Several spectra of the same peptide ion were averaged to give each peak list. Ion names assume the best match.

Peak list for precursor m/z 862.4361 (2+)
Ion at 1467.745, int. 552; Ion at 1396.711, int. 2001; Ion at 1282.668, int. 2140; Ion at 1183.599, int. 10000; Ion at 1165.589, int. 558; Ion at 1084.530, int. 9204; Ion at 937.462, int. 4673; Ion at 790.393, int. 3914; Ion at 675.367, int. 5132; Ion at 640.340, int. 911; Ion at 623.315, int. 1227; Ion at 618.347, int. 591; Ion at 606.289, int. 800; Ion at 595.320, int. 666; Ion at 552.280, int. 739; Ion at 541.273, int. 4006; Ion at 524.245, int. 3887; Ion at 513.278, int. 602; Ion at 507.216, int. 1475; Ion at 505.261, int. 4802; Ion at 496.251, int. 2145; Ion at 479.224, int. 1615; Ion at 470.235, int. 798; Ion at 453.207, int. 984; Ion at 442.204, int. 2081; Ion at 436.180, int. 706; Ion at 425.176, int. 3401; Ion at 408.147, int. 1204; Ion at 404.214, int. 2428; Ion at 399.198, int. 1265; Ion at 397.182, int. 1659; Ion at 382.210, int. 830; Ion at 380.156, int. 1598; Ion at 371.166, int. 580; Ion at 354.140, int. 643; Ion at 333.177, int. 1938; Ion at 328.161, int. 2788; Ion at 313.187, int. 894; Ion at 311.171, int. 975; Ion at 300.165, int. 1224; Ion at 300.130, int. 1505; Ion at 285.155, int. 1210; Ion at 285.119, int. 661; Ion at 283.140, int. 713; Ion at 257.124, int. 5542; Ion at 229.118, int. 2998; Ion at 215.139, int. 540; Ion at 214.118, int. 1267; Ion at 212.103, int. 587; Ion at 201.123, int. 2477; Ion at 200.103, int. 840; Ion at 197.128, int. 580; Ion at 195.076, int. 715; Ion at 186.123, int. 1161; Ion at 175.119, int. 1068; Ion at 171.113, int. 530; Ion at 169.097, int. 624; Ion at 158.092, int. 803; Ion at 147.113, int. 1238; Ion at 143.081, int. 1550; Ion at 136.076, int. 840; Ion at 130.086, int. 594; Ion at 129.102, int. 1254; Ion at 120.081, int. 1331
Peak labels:
ion	m/z
y1	147.113
y3	333.177
y4	404.214
y5	505.261
y6	618.347
y7	675.367
y8	790.393
y9	937.462
y10	1084.530
y11	1183.599
y12	1282.668
y13	1396.711
y14	1467.745
b2	143.081
b3	257.124
b4	328.161
b5	442.204
b6	541.273
b7	640.340
y1-18	129.102
y1-17	130.086
y11-18	1165.589
b5-17	425.176
b6-17	524.245
b7-17	623.315
a4	300.165
a6	513.278
internal GI	171.113
internal NV-28	186.123
internal IT-18	197.128
internal NV	214.118
internal IT	215.139
internal ANV	285.155
internal NAN	300.130
internal NVV	313.187
internal ANAN	371.166
internal NANV	399.198
imm F	120.081
Match: AANANVVFFDGITAGEK
Chance of being right: 0.99
Calculated mass: 1722.8577 Da | Protein's organism: Escherichia coli

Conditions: The sample under study is from Escherichia coli. Ions fragmented via HCD.